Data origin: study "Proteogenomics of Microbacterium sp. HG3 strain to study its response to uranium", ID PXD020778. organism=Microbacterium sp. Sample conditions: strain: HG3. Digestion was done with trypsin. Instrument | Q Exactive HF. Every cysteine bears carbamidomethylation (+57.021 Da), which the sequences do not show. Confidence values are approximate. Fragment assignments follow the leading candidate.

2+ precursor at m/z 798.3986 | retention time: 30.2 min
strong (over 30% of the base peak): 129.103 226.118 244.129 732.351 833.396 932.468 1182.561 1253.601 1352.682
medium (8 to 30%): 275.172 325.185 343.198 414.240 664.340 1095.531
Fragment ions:
129.103	y1-H2O
226.118	b2-H2O
244.129	b2
275.172	y3
325.185	b3-H2O
343.198	b3
414.240	b4
732.351	y8
833.396	y9
932.468	y10
1095.531	y11
1182.561	y12
1253.601	y13
1352.682	y14
What it could be: {"DKVASYVTGAEAEGAK": "confident, 99%"}
Elemental formula: C68H110N18O26; Calculated mass: 1594.7839 Da; Matched intensity: 97%